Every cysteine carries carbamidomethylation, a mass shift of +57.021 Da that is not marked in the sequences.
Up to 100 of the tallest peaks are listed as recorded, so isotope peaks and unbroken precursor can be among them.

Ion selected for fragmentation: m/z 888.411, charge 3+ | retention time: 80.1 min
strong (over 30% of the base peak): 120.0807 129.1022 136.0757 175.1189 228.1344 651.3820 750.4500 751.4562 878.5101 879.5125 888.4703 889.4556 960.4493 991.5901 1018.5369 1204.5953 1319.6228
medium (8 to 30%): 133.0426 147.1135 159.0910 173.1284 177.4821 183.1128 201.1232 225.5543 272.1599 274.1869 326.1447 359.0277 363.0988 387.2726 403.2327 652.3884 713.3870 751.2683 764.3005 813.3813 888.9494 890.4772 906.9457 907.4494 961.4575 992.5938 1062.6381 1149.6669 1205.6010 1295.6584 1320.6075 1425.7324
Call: LNASAM(+15.99)CSPGFSCDSALQVTYIVR
Reliability: 0.99
Mods: oxidation on M6 | Share of listed intensity explained: 54% | Bonds covered: 12 of 23 | Protein match: Cupin type-1 domain-containing protein (LOC101264181, A0A3Q7JQU3) | Order not shown by the fragments: L1-N2, A3-C7, P9-D14, T20-Y21
Matched peaks: [(120.0807, "immonium F"), (133.0426, "immonium C(cam)"), (136.0757, "immonium Y"), (175.1189, "y1+"), (228.1344, "b2+"), (274.1869, "y2+"), (363.0988, "internal-SCD"), (387.2726, "y3+"), (651.3820, "y5+"), (652.3884, "y5+ 13C"), (750.4500, "y6+"), (751.4562, "y6+ 13C"), (764.3005, "b7+"), (878.5101, "y7+"), (879.5125, "y7+ 13C"), (906.9457, "y16++"), (907.4494, "y16++ 13C"), (991.5901, "y8+"), (992.5938, "y8+ 13C"), (1062.6381, "y9+"), (1149.6669, "y10+")]
Likely co-fragmented peptide: SIAWDGEGATCLIEVR, 2+, precursor 888.93. Ions: b2+ 201.1232, b3+ 272.1599, y3+ 403.2327, y7+ 890.4772, y9+ 1018.5369, y11+ 1204.5953, y12+ 1319.6228

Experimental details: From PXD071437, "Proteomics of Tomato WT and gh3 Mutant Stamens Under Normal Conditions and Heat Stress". The material is from Solanum lycopersicum. Cleaved with trypsin. Source instrument: Q Exactive.